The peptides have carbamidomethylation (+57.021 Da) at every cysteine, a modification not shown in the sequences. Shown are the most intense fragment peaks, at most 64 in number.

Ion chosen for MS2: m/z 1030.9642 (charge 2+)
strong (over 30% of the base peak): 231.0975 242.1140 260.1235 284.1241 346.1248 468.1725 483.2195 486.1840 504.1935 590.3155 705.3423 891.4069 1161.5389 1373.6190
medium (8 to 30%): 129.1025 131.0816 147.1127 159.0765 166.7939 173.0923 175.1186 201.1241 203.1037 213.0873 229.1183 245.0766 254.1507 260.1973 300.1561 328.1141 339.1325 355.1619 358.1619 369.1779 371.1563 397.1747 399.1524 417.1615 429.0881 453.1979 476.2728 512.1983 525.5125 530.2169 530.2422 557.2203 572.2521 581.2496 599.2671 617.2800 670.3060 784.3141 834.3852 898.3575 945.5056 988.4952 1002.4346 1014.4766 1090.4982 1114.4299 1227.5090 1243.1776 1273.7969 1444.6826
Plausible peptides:
1) SATEDLAPDAAQGEDNSEIK (near certain, 99%)
Modifications: none | Bonds covered: 14 of 19 | Protein match: Bridging integrator 2 (BIN2, Q9UBW5) | Species: Homo sapiens | Precursor neutral mass: 2059.914 Da
Identified fragments:
m/z 147.1127: y1
m/z 260.1973: y2
m/z 476.2728: y4
m/z 590.3155: y5
m/z 705.3423: y6
m/z 834.3852: y7
m/z 891.4069: y8
m/z 1090.4982: y10
m/z 1161.5389: y11
m/z 1373.6190: y13
m/z 159.0765: b2
m/z 260.1235: b3
m/z 504.1935: b5
m/z 617.2800: b6
m/z 129.1025: y1-18
m/z 1002.4346: y9-17
m/z 242.1140: b3-18
m/z 371.1563: b4-18
m/z 486.1840: b5-18
m/z 599.2671: b6-18
m/z 670.3060: b7-18
m/z 131.0816: a2
m/z 173.0923: internal AT
m/z 201.1241: internal DL-28
m/z 203.1037: internal TE-28
m/z 213.0873: internal PD
m/z 229.1183: internal DL
m/z 231.0975: internal TE
m/z 245.0766: internal ED
m/z 284.1241: internal APD
m/z 300.1561: internal DLA
m/z 328.1141: internal TED-18
m/z 346.1248: internal TED
m/z 355.1619: internal APDA
m/z 358.1619: internal EDL
m/z 417.1615: internal ATED
m/z 483.2195: internal PDAAQ

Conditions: Material from Homo sapiens was analysed. Sample details: clinical group: histologically normal; time: adult; material: monocytes; extract: basic reversed-phase peptide fractionation; method: basic reversed-phase fractionation, LTQ Orbitrap Velos; fraction: 02. MS/MS fragmentation: HCD.